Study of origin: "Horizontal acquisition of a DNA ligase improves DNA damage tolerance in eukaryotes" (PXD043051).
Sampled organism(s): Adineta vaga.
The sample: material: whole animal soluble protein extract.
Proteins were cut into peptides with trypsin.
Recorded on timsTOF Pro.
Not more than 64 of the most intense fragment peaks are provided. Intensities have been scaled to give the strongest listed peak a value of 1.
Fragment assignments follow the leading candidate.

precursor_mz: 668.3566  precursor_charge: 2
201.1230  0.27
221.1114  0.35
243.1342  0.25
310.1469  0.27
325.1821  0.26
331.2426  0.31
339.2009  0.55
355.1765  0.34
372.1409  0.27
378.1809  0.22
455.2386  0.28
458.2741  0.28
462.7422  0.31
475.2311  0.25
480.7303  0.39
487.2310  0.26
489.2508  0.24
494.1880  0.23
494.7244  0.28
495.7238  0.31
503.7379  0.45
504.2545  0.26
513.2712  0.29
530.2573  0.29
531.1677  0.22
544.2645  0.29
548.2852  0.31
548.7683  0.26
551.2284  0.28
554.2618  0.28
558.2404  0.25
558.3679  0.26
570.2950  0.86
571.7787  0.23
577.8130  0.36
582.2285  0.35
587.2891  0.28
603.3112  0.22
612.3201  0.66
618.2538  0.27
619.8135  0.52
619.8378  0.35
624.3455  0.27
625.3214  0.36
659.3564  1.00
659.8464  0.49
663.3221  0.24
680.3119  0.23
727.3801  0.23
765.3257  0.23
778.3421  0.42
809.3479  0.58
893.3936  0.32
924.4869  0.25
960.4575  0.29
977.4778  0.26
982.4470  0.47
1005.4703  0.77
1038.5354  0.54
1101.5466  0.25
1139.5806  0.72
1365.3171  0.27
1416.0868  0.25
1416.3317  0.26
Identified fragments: [(558.3679, "y5"), (924.4869, "y8 +HND"), (462.7422, "y8 2+"), (1038.5354, "y9 +N"), (1139.5806, "y10 +T"), (570.2950, "y10 2+"), (619.8378, "y11 2+ +V"), (663.3221, "b6"), (778.3421, "b7 +D"), (1005.4703, "b9 +NL"), (201.1230, "y2-NH3"), (494.7244, "b9-NH3 2+"), (1101.5466, "b10-NH3"), (977.4778, "a9"), (659.3564, "p-H2O 2+"), (659.8464, "p-NH3 2+")]
Suggested sequence: PVTNHNDNLLAK (0.99)
Mods: none
Elemental formula: C57H94N18O19
Calculated mass: 1334.6943 Da
Mass error: +3.3 ppm
Share of listed intensity explained: 33%
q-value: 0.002
Neutral mass: 1334.699 Da
Order taken from the database: H5-N6, N8-L9, L10-K12